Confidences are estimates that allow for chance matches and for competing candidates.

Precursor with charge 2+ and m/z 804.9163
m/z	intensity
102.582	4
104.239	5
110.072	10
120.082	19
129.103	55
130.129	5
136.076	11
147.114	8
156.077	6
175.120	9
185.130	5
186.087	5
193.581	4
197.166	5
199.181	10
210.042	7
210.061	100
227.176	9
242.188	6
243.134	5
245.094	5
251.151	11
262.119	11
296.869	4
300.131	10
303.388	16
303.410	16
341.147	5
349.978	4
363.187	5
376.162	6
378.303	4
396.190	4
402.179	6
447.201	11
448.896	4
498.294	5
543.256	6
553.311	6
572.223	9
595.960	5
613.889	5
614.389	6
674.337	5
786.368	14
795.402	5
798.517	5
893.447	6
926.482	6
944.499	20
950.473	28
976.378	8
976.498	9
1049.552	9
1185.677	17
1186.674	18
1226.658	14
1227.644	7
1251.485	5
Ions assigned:
y1 +H	156.077
y5	553.311
y8 +PQD	893.447
y9 +G	950.473
b2 +FN	262.119
b3 +N	376.162
b4 +A	447.201
b2-NH3	245.094
b5-NH3	543.256
internal NNA	300.131
internal PQD	341.147
immonium H	110.072
immonium F	120.082
Putative peptide: FNNALVGPQDNVIAH
Confidence: 0.99
PTMs: none
Formula: C71H109N21O22
Intensity explained: 21%
Bonds covered: 7 of 14
From protein: GH23390p (Dmel\CG6028, Q95SI7)
Residues: 113-127
Protein's organism: Drosophila melanogaster
Termini: one end was not made by the enzyme

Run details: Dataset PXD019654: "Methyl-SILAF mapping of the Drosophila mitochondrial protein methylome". The specimen is from Drosophila melanogaster. Proteolysis was carried out with trypsin. Fragmentation | HCD.